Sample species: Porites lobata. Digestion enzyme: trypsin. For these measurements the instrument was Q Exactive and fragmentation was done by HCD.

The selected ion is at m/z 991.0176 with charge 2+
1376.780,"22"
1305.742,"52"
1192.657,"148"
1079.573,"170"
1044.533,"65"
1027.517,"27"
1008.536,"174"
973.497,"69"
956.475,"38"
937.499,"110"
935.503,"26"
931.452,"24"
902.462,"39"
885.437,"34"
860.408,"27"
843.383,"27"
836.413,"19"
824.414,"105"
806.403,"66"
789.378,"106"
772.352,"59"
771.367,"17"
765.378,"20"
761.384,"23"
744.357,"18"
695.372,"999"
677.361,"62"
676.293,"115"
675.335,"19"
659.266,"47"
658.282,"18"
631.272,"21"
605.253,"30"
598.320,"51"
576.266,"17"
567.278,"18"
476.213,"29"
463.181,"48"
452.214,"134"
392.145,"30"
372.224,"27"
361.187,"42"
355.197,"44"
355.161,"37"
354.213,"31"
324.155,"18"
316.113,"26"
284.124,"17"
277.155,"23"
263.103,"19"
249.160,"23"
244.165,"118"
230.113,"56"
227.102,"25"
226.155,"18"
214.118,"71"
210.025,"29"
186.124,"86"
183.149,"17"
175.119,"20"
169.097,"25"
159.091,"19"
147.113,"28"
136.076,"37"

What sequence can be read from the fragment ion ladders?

The precursor, m/z 991.0176 with charge state 2+, has neutral mass 1980.021 Da.

y-ion ladder, read starting at the C-terminus, from H2O plus a proton (19.018):
y1 147.113: +128.095 = K
y2 244.165: +97.052 = P
y3 372.224: +128.059 = Q
y5 598.320: +226.096 = perhaps E + P (order unknown)
y6 695.372: +97.052 = P
y7 824.414: +129.042 = E
y8 937.499: +113.085 = L/I
y9 1008.536: +71.037 = A
y10 1079.573: +71.037 = A
y11 1192.657: +113.084 = L/I
y12 1305.742: +113.085 = L/I
y13 1376.780: +71.038 = A
Step from the last y ion to MH+: 604.25 = an open gap

b ions, from the N-terminus, starting at a proton (1.007):
b2 214.118: +213.111 = perhaps G + R, or N + V (order unknown)
b3 361.187: +147.069 = F
b4 476.213: +115.026 = D
b5 605.253: +129.040 = E
b6 676.293: +71.040 = A
b7 789.378: +113.085 = L/I
b8 902.462: +113.084 = L/I
b9 973.497: +71.035 = A
b10 1044.533: +71.036 = A

From these steps alone: [213.111]FDEALLAALEP[226.096]QPK. Any L could be I.

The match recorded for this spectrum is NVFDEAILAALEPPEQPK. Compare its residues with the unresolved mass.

Gap 213.111 -> NV (213.111)
Gap 226.096 -> PE (226.095)
The peptide's calculated mass is 1980.020 Da.

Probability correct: 0.99
Fragment assignments:
| m/z | ion |
|---|---|
| 695.372 | y6 |
| 1008.536 | y9 |
| 1079.573 | y10 |
| 1192.657 | y11 |
| 452.214 | internal PPEQ |
| 244.165 | y2 |
| 676.293 | b6 |
| 937.499 | y8 |
| 789.378 | b7 |
| 824.414 | y7 |
| 186.124 | a2 |
| 214.118 | b2 |
| 973.497 | b9 |
| 806.403 | y7-H2O |
| 1044.533 | b10 |
| 677.361 | y6-H2O |
| 772.352 | b7-NH3 |
| 1305.742 | y12 |
| 598.320 | y5 |
| 463.181 | internal FDEA |
| 659.266 | b6-NH3 |
| 355.197 | y3-NH3 |
| 361.187 | b3 |
| 902.462 | b8 |
| 956.475 | b9-NH3 |
| 355.161 | internal PEQ |
| 885.437 | b8-NH3 |
| 354.213 | y3-H2O |
| 392.145 | internal FDE |
| 605.253 | b5 |
| 476.213 | b4 |
| 147.113 | y1 |
| 1027.517 | b10-NH3 |
| 372.224 | y3 |
| 316.113 | internal DEA |
| 227.102 | internal EP |
| 761.384 | a7 |
| 1376.780 | y13 |
| 263.103 | internal FD |
| 226.155 | y2-H2O |
| 324.155 | internal EPP |
| 658.282 | b6-H2O |
| 771.367 | b7-H2O |